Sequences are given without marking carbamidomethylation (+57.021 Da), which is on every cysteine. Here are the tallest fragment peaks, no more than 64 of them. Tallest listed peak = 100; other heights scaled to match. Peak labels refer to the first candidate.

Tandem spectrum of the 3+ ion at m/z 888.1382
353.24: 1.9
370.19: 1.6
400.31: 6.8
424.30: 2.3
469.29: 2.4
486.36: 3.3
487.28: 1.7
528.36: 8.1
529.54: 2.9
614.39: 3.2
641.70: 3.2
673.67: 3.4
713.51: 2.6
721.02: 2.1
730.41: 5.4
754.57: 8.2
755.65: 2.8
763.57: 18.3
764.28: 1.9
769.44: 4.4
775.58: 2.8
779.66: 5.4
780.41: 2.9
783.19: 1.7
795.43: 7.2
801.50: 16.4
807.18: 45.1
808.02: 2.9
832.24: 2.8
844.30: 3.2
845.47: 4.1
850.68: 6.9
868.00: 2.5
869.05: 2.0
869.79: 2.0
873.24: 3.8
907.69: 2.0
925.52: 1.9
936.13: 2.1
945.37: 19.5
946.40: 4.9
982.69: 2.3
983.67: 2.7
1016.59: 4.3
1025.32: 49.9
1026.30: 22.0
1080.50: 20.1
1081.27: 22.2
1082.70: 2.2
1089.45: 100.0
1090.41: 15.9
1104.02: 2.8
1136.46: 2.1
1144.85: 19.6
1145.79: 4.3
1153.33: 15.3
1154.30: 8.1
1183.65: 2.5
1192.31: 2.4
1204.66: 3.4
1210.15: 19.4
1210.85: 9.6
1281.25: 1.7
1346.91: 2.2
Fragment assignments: y3 +PQR 400.31 | y4 +K 528.36 | y6 +LI 754.57 | y8 +LD 982.69 | y11^2 +YTV 673.67 | y13^2 +VI 779.66 | y14^2 +E 844.30 | y16^2 +DS 945.37 | y17^2 +C 1025.32 | y18^2 +Q 1089.45 | y19^2 +Q 1153.33 | y20^3 +L 807.18 | b4 486.36 | b5 +Q 614.39 | b10 1204.66 | b4-NH3 469.29 | y18-H2O^2 or y18-NH3^2 1080.50 | y4 M+1 529.54 | y6 M+1 755.65
Proposed sequence: LMLQQCDSEVIYTVLDLIKPQR (0.99)
Modifications: only the fixed ones
Chemical formula: C117H196N30O36S2
Mass error: +2.2 ppm
Matched intensity: 54%
Cleavages seen: 13 of 21
Protein: Uncharacterized protein (25N14.160, Q586K1)
Protein's organism: Trypanosoma brucei

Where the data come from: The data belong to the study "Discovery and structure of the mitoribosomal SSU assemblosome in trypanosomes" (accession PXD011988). The sample was sourced from Trypanosoma brucei brucei TREU927. Conditions of this sample: strain: TREU927; material: affinity-purified mitoribosomal small subunit assembly intermediate. For digestion, trypsin was used. Which instrument? LTQ Orbitrap Elite. Fragment tolerance: 0.5 m/z.